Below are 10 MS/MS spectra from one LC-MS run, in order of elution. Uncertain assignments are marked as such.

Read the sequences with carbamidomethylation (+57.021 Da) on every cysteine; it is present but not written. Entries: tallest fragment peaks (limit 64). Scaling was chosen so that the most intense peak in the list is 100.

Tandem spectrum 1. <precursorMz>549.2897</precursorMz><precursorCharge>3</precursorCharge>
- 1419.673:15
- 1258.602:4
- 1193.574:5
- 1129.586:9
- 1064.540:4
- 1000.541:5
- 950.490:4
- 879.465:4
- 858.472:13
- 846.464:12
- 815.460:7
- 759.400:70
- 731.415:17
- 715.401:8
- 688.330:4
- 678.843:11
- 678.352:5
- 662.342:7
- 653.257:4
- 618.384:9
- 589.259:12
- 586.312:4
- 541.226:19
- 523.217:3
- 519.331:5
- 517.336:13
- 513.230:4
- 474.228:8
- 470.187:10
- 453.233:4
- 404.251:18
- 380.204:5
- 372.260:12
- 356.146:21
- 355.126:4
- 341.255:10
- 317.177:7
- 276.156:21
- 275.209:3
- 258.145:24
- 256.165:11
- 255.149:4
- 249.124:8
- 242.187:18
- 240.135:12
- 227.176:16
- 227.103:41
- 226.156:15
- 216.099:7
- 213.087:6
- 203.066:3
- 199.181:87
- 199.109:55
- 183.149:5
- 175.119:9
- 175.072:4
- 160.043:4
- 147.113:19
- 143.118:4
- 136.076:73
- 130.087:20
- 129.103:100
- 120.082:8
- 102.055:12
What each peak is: 147.113 y1 | 276.156 y2 | 404.251 y3 | 517.336 y4 | 618.384 y5 | 879.465 y7 | 950.490 y8 | 1064.540 y9 | 1419.673 y12 | 227.176 b2 | 129.103 y1-H2O | 130.087 y1-NH3 | 258.145 y2-H2O | 715.401 y6-NH3 | 815.460 y7-CH4SO | 1000.541 y9-CH4SO | 1129.586 y10-CH4SO | 678.352 b6-H2O | 199.181 a2 | 356.146 internal-PEE | 470.187 internal-PEEN | 541.226 internal-PEENA | 102.055 Imm-E
Call: ILPEENAM[Oxidation]NTLKEK
Reliability: 0.99
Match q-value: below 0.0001
Residues whose order the peaks leave open: P3-E5, M8-N9

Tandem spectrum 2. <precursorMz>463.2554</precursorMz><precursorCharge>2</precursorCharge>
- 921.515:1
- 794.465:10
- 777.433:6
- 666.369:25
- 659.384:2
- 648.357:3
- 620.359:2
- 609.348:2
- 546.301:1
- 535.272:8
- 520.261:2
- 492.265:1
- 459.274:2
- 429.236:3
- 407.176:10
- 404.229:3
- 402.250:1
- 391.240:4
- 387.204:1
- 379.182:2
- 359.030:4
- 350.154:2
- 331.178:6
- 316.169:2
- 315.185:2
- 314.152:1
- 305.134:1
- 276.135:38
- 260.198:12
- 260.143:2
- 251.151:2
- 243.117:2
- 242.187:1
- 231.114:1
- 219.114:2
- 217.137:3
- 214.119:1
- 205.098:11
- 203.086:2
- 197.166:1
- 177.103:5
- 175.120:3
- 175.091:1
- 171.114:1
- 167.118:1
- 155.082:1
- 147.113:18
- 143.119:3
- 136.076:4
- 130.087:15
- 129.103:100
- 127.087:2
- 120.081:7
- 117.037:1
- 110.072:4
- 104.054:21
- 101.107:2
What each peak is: 147.113 y1 | 260.198 y2 | 391.240 y3 | 609.348 y5 | 666.369 y6 | 794.465 y7 | 260.143 b2 | 535.272 b5 | 129.103 y1-H2O | 130.087 y1-NH3 | 242.187 y2-H2O | 777.433 y7-NH3 | 243.117 b2-NH3 | 276.135 internal-GFA | 316.169 internal-AMI | 350.154 internal-FAM | 404.229 internal-KGFA | 407.176 internal-GFAM | 101.107 Imm-K | 104.054 Imm-M | 120.081 Imm-F
Call: MKGFAMIK
Reliability: 0.99
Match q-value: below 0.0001
Residues whose order the peaks leave open: F4-A5

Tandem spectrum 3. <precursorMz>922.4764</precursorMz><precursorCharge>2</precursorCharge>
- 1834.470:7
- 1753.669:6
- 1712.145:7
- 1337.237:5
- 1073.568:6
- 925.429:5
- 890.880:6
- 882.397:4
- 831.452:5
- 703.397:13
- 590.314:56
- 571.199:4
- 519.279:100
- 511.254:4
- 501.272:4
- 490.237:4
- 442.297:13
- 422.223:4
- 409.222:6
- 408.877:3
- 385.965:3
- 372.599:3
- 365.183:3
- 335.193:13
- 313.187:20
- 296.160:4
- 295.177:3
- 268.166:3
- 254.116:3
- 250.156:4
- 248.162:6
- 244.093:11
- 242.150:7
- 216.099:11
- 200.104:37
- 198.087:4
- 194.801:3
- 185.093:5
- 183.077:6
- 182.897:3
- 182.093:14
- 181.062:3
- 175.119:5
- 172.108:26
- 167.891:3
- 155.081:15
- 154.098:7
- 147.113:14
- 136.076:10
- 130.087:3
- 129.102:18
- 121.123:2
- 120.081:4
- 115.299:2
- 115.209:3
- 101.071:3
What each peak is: 147.113 y1 | 248.162 y2 | 335.193 y3 | 422.223 y4 | 519.279 y5 | 590.314 y6 | 703.397 y7 | 831.452 y8 | 1073.568 y10 | 200.104 b2 | 313.187 b3 | 129.102 y1-H2O | 130.087 y1-NH3 | 501.272 y5-H2O | 182.093 b2-H2O | 183.077 b2-NH3 | 295.177 b3-H2O | 296.160 b3-NH3 | 409.222 b4-H2O | 511.254 b5-NH3 | 882.397 b8-H2O | 101.071 a1 | 172.108 a2 | 185.093 internal-PS | 198.087 internal-NT-H2O | 216.099 internal-NT | 242.150 internal-LQ | 244.093 internal-NE
Call: QAINTNEELQIAPSSTK
Reliability: 0.99
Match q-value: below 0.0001
Source protein: Uncharacterized protein (FUT82_12870, A0A0B7GZW9)
Residues whose order the peaks leave open: Q1-A2, N4-E7, E8-L9

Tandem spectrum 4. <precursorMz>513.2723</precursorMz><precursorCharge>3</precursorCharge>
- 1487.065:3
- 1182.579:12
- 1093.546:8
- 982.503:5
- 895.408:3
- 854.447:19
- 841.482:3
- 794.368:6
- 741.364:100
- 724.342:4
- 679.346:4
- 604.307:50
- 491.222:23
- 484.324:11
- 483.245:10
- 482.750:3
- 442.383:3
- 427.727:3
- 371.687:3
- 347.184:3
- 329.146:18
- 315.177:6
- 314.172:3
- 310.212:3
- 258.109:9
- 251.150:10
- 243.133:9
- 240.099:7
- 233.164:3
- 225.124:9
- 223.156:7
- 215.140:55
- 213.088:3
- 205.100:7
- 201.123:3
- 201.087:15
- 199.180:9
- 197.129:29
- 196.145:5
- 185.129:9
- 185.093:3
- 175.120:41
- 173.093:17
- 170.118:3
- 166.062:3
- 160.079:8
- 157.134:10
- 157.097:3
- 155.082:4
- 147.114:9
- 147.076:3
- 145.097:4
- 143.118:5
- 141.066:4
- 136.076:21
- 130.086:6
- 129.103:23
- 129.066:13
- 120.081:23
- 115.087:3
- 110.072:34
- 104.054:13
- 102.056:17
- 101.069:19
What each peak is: 175.120 y1 | 491.222 y4 | 604.307 y5 | 741.364 y6 | 854.447 y7 | 427.727 y7++ | 982.503 y8 | 1182.579 y10 | 243.133 b2 | 724.342 y6-NH3 | 482.750 y8-H2O++ | 483.245 y8-NH3++ | 1093.546 y9-H2O | 225.124 b2-H2O | 102.056 a1 | 215.140 a2 | 157.134 internal-IA-CO | 173.093 internal-AE-CO | 185.129 internal-IA | 201.087 internal-AE | 223.156 internal-IH-CO | 240.099 internal-EQ-H2O | 251.150 internal-IH | 258.109 internal-EQ | 314.172 internal-IAE | 329.146 internal-AEQ | 110.072 Imm-H
Call: ELIAEQIHLNSDR
Reliability: 0.99
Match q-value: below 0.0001
Source protein: GAF domain-containing protein (FUT82_07225, A0A0B7GTQ0)
Residues whose order the peaks leave open: E1-L2, A4-E5, N10-D12

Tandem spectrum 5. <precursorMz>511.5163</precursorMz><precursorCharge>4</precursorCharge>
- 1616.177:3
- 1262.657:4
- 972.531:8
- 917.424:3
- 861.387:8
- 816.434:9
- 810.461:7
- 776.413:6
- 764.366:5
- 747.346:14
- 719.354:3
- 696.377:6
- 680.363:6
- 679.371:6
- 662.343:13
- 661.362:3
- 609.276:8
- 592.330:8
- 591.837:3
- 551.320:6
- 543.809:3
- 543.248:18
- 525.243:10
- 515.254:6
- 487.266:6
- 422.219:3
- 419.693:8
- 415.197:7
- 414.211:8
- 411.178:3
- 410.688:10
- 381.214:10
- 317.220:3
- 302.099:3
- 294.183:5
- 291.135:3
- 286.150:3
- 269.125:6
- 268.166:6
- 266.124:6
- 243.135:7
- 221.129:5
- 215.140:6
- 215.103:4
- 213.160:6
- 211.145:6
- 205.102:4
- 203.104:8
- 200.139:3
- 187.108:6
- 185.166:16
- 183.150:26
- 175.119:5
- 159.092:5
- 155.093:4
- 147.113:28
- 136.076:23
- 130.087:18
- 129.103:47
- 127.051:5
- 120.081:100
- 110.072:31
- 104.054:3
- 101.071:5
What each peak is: 147.113 y1 | 294.183 y2 | 381.214 y3 | 551.320 y5 | 679.371 y6 | 816.434 y7 | 972.531 y9 | 591.837 y11++ | 286.150 b2 | 415.197 b3 | 543.248 b4 | 747.346 b6 | 861.387 b7 | 129.103 y1-H2O | 130.087 y1-NH3 | 661.362 y6-H2O | 662.343 y6-NH3 | 269.125 b2-NH3 | 525.243 b4-H2O | 719.354 a6 | 183.150 internal-PI-CO | 211.145 internal-PI | 266.124 internal-HQ | 268.166 internal-PIG | 414.211 internal-REQ | 101.071 Imm-Q | 110.072 Imm-H | 120.081 Imm-F
Call: EREQFGNPIGVHQGISFK
Reliability: 0.99
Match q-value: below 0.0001
Source protein: Cyclohex-1-ene-1-carbonyl-CoA dehydrogenase (FUT82_13575, A0A0B7GZ80)
Residues whose order the peaks leave open: E1-R2, F5-G6, P8-I9, G10-V11, G14-I15

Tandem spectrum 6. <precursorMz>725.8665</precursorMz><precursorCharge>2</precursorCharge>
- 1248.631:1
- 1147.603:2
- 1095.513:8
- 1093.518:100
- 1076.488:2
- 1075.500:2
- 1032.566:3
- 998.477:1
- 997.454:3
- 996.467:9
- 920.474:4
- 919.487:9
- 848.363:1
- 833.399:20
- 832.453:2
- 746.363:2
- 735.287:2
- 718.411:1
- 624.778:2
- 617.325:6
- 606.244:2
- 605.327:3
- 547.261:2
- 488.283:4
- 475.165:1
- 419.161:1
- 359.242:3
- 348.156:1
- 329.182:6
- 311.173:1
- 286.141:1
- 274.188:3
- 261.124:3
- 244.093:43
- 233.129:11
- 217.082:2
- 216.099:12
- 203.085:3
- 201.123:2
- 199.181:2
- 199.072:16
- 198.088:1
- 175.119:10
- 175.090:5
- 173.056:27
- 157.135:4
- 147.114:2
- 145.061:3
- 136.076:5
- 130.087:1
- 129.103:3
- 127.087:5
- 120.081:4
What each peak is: 175.119 y1 | 274.188 y2 | 605.327 y5 | 718.411 y6 | 832.453 y7 | 919.487 y8 | 1032.566 y9 | 1147.603 y10 | 203.085 b2 | 419.161 b4 | 175.090 a2
Call: AMTDISNITTEVR
Reliability: 0.90
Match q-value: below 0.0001
Source protein: HAMP domain protein (FUT82_14130, A0A0B7GU61)
Residues whose order the peaks leave open: A1-M2, T9-E11

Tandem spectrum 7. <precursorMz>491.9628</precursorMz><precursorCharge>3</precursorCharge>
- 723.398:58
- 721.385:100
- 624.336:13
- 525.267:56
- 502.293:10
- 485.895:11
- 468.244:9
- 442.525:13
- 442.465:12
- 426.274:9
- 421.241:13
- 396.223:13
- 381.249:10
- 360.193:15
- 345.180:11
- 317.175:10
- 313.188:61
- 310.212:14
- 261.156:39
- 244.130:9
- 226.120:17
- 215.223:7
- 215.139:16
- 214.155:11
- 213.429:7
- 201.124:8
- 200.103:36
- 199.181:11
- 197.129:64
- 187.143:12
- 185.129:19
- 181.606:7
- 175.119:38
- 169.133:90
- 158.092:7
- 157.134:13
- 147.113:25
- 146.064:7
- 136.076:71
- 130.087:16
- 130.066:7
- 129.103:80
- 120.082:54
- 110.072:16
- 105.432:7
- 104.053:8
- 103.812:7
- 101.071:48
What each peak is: 147.113 y1 | 261.156 y2 | 181.606 y3++ | 525.267 y4 | 624.336 y5 | 721.385 y6 | 185.129 b2 | 313.188 b3 | 426.274 b4 | 129.103 y1-H2O | 130.087 y1-NH3 | 244.130 y2-NH3 | 345.180 y3-NH3 | 157.134 a2 | 310.212 internal-LPV | 360.193 internal-PVY | 101.071 Imm-Q | 136.076 Imm-Y
Call: IAQLITLPVYTNK
Reliability: 0.99
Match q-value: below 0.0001
Residues whose order the peaks leave open: I1-A2, I5-L7

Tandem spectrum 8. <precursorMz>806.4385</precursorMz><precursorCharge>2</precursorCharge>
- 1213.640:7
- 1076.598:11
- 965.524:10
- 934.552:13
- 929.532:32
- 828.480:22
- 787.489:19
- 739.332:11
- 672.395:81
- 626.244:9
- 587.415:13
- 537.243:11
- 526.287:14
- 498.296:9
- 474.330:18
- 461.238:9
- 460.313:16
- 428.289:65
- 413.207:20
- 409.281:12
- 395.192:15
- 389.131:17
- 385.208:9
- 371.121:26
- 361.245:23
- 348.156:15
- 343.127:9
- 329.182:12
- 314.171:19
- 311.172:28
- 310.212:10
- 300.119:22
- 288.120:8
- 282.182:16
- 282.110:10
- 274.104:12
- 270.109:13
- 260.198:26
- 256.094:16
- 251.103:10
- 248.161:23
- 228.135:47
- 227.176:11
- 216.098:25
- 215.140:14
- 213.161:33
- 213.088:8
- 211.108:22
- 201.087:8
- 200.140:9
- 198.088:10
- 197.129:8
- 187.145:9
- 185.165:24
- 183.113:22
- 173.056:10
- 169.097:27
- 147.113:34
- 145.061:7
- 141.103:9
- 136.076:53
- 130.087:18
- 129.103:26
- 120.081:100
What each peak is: 147.113 y1 | 248.161 y2 | 361.245 y3 | 474.330 y4 | 587.415 y5 | 787.489 y7 | 934.552 y8 | 228.135 b2 | 329.182 b3 | 129.103 y1-H2O | 130.087 y1-NH3 | 211.108 b2-NH3 | 311.172 b3-H2O | 200.140 a2 | 270.109 internal-TAD-H2O | 288.120 internal-TAD | 314.171 internal-AEL | 348.156 internal-FAE | 461.238 internal-FAEL | 120.081 Imm-F | 136.076 Imm-Y
Call: INTADYFAELLLTK
Reliability: 0.99
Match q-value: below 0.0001
Source protein: Dihydroxyacetone kinase subunit DhaK (dhaK, A0A0B7H1D8)
Residues whose order the peaks leave open: I1-N2, A4-Y6, A8-E9

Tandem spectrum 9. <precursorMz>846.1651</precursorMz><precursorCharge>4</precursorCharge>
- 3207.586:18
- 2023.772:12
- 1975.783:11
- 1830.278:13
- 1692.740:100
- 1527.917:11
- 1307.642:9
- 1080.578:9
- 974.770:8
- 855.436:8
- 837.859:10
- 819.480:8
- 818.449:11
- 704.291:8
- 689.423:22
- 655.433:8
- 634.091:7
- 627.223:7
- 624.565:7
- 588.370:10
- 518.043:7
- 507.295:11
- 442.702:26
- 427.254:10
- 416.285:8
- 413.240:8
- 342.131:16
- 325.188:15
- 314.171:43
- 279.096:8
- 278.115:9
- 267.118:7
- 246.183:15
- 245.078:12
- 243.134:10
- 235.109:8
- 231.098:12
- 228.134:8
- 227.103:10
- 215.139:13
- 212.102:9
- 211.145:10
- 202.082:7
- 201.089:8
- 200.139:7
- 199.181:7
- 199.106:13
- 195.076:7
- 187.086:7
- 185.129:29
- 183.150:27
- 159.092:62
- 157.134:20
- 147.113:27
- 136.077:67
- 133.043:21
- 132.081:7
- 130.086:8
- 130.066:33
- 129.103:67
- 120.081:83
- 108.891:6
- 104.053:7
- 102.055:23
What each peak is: 147.113 y1 | 246.183 y2 | 416.285 y4 | 588.370 y6 | 689.423 y7 | 818.449 y8 | 1080.578 y10 | 185.129 b2 | 314.171 b3 | 427.254 b4 | 129.103 y1-H2O | 130.086 y1-NH3 | 157.134 a2 | 325.188 internal-PLN | 342.131 internal-PED | 413.240 internal-AELV | 102.055 Imm-E | 120.081 Imm-F | 133.043 Imm-C(cam) | 136.077 Imm-Y | 159.092 Imm-W
Call: IAELVDEGTWCPLNSLYNPEDFETATGIVK
Reliability: 0.90
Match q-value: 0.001
Residues whose order the peaks leave open: I1-A2, V5-E20, D21-F22, A25-T26, G27-I28

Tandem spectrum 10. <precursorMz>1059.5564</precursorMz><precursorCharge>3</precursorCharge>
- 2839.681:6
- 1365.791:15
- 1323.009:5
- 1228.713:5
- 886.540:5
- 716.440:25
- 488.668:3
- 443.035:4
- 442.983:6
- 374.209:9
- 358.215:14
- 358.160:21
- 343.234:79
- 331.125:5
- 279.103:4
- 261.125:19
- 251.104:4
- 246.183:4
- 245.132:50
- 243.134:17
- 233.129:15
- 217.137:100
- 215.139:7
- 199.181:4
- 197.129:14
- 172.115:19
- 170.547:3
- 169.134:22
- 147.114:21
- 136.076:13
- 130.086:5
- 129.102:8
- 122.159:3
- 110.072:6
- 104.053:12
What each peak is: 147.114 y1 | 246.183 y2 | 343.234 y3 | 716.440 y6 | 886.540 y8 | 1228.713 y12 | 1365.791 y13 | 245.132 b2 | 358.215 b3 | 129.102 y1-H2O | 130.086 y1-NH3 | 217.137 a2 | 169.134 internal-PV-CO | 197.129 internal-PV | 215.139 internal-LE-CO | 243.134 internal-LE | 251.104 internal-YS | 261.125 internal-LM[Oxidation] | 331.125 internal-SQD | 358.160 internal-LED | 374.209 internal-LM[Oxidation]L | 104.053 Imm-M | 110.072 Imm-H | 136.076 Imm-Y
Call: MLLEDYSQDVLM[Oxidation]LMLHASALGLPYLPVK
Reliability: 0.45
Other possibilities: MLLEDYSQDVLMLM[Oxidation]LHASALGLPYLPVK 0.40

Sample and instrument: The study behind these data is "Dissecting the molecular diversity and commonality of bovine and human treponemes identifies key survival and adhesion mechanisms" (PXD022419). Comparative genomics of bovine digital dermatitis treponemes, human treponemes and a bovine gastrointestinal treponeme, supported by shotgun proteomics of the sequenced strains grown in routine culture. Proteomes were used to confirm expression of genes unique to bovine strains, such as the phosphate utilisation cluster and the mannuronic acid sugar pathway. Experimental condition: material: cell pellet. The digest was prepared with trypsin. Recorded on Q Exactive.